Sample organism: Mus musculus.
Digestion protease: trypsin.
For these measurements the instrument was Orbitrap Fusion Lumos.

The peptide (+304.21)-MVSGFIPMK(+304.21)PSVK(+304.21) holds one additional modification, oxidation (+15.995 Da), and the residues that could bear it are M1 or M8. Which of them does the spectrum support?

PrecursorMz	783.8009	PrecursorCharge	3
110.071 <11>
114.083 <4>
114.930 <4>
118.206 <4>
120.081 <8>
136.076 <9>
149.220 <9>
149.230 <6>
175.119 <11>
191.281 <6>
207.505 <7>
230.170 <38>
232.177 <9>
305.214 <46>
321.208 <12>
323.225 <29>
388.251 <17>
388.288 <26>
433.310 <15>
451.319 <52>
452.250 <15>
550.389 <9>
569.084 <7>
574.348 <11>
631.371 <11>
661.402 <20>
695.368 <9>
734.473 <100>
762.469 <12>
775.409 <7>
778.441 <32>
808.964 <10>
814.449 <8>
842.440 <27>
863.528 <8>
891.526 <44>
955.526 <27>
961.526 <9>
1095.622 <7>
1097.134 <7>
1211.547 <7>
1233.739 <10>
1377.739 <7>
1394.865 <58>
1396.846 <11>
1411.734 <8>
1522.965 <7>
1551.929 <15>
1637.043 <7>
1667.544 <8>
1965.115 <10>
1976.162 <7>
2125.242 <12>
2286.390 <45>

The site turns out to be M1: (+304.21)-M(+15.99)VSGFIPMK(+304.21)PSVK(+304.21). The observation of b5 at 842.440, b6 at 955.526 and y7 at 1394.865 is consistent with M1 and inconsistent with M8.

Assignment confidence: high, 99%
Annotation:
| m/z | ion |
|---|---|
| 120.081 | F immonium |
| 305.214 | cleaved tag |
| 433.310 | y1-H2O |
| 451.319 | y1 |
| 452.250 | b1 |
| 550.389 | y2 |
| 574.348 | b3-CH4SO |
| 631.371 | b4-CH4SO |
| 661.402 | int. PMK(+304.21) |
| 695.368 | b4 |
| 734.473 | y4 |
| 762.469 | prec-CH4SO 3+ |
| 778.441 | b5-CH4SO |
| 814.449 | a5 |
| 842.440 | b5 |
| 891.526 | y11-NH3 2+ |
| 955.526 | b6 |
| 1394.865 | y7 |
| 1551.929 | b9-CH4SO |